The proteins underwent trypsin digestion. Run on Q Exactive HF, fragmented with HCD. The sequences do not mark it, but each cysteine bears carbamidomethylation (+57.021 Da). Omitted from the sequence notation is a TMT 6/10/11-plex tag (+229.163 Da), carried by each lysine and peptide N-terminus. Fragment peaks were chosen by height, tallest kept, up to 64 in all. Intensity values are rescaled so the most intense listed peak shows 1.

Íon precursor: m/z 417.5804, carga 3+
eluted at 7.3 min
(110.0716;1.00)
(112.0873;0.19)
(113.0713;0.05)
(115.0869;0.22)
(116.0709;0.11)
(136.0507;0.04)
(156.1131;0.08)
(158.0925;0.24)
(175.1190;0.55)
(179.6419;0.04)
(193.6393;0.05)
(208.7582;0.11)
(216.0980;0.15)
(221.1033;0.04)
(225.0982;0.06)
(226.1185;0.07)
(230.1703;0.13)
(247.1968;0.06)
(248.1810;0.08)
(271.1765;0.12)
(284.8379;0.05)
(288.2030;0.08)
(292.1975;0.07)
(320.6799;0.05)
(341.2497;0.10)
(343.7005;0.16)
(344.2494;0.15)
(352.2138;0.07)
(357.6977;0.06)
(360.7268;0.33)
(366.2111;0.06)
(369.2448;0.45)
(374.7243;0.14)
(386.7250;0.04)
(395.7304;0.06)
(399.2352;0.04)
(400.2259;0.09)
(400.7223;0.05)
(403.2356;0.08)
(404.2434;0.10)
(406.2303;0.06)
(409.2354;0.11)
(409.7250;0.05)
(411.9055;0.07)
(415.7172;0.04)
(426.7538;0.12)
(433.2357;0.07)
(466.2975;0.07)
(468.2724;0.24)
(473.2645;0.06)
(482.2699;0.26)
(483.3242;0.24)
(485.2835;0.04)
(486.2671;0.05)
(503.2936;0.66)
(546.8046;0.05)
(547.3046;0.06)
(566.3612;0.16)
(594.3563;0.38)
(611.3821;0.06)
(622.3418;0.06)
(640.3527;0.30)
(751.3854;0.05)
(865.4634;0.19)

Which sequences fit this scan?
RPQHSQLR (very high)

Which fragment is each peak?
110.0716: Imm-H, 503.2936: y4, 175.1190: y1, 594.3563: b3-NH3, 640.3527: y5, 482.2699: b6++, 483.3242: b2, 158.0925: y1-NH3, 112.0873: Imm-R-NH3, 865.4634: y7, 216.0980: int. SQ, 374.7243: b4++, 230.1703: intact tag, 271.1765: y2-NH3, 409.2354: b5-H2O++, 288.2030: y2, 433.2357: y7++, 226.1185: int. PQ, 411.9055: precursor-NH3+++, 466.2975: b2-NH3, 366.2111: b4-NH3++, 473.2645: b6-H2O++, 225.0982: int. HS, 611.3821: b3, 622.3418: y5-H2O, 751.3854: y6-NH3, 320.6799: y5++, 193.6393: b1++, 409.7250: b5-NH3++, 486.2671: y4-NH3, 399.2352: y3-NH3, 485.2835: y4-H2O

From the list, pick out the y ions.
y1, y2, y4, y5 and y7.

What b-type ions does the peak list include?
b1, b2, b3, b4 and b6.